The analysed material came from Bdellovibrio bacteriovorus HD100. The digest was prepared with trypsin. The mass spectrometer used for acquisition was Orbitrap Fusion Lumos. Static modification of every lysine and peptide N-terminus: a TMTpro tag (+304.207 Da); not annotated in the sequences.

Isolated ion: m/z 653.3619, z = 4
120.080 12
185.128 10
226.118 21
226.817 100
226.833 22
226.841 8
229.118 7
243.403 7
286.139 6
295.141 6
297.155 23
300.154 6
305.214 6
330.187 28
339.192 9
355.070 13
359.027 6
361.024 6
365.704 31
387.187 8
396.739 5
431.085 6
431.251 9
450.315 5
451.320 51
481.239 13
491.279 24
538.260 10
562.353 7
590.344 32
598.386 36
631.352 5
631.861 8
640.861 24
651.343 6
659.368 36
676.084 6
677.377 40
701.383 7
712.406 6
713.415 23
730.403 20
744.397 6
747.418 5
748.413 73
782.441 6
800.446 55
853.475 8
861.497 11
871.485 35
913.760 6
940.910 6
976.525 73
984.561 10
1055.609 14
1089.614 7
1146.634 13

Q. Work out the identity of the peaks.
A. 976.53: b7; 748.41: b5; 800.45: y4; 451.32: y1; 677.38: b4; 659.37: b4-H2O; 598.39: y2; 871.49: y5; 590.34: b3; 491.28: b2; 640.86: y9^2+; 297.16: internal-PQA; 713.42: y3; 226.12: internal-PQ; 730.40: b5-H2O; 1055.61: y7; 1146.63: b9; 481.24: internal-PSPQA; 120.08: imm(F); 861.50: b6; 984.56: y6; 185.13: internal-AL; 631.86: y9-H2O^2+; 853.48: y5-H2O; 387.19: internal-EVSA; 229.12: internal-EV; 562.35: a3; 1089.61: b8; 782.44: y4-H2O; 305.21: intact tag; 300.15: internal-ALD; 286.14: internal-DLG

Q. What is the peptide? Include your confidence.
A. GEVSALDLGPSPQALASDFK
Probability: 0.99
Alternative assignments: none

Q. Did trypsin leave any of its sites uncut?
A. It has none.